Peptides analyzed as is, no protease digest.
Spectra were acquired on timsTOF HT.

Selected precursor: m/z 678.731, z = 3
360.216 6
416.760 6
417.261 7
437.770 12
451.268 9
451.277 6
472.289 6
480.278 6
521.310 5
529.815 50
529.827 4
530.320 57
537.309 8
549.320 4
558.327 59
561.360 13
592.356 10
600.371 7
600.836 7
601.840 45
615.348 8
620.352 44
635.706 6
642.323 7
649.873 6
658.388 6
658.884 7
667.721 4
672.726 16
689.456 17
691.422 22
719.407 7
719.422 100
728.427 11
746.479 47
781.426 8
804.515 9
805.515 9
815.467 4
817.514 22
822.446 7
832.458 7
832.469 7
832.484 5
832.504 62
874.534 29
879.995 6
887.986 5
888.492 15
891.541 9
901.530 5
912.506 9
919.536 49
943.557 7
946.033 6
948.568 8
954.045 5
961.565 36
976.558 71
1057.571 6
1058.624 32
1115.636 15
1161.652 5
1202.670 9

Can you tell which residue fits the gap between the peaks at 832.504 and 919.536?
gap=87.032; residue=serine (S); residue mass=87.032

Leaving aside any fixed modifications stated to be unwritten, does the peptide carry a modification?
Yes, this peptide has acetylation on the N-terminus.

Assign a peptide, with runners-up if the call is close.
[Acetyl]-AGPRPVVLSGPSGAGKSTLLK
Confidence in the match: very high

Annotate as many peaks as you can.
b7^2	360.22
b8^2	416.76
y9^2	437.77
b9-18^2	451.27
y10-18^2	472.29
y11^2	529.82
y11^2 iso1	530.32
b11^2	537.31
y12-18^2	549.32
y12^2	558.33
y5	561.36
a6	592.36
y13^2	601.84
b6	620.35
y14-17^2	649.87
y14^2	658.39
y14^2 iso1	658.88
p-18^3	672.73
y6	689.46
a7	691.42
b7	719.42
y7	746.48
a8	804.52
a8 iso1	805.52
b8-17	815.47
y8	817.51
b18-18^2	822.45
b8	832.50
y9	874.53
b19^2	887.99
a9	891.54
b9-18	901.53
b9	919.54
y10-18	943.56
a10	948.57
y10	961.57
b10	976.56
y11	1058.62
y12	1115.64
y13	1202.67